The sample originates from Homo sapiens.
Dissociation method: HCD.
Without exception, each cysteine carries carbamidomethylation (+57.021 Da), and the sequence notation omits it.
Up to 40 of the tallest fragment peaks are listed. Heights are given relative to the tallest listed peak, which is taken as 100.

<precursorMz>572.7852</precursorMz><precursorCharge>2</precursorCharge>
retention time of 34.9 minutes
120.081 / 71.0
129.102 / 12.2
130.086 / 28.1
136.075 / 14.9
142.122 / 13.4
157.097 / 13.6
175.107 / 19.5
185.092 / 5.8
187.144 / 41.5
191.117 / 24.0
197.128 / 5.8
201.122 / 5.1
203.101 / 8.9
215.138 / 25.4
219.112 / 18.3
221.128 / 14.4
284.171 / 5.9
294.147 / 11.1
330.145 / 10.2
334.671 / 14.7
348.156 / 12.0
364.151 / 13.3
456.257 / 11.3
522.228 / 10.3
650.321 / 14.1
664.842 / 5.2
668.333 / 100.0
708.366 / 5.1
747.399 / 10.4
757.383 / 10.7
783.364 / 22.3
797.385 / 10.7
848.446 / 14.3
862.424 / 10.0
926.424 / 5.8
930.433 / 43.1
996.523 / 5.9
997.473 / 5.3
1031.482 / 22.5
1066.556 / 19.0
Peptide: ITFDPDTAHK
Conf.: high
Lower-ranked matches: none
Chemical formula: C51H77N13O17
Matched intensity: 62%
Bond coverage: 6 of 9
Fragment ions: 120.081 Imm-F, 129.102 y1-H2O, 130.086 y1-NH3, 187.144 a2, 197.128 b2-H2O, 215.138 b2, 284.171 y2, 334.671 y6^2, 364.151 internal TFD, 456.257 y4, 522.228 internal PDTAH, 650.321 y6-H2O, 668.333 y6, 783.364 y7, 930.433 y8, 1031.482 y9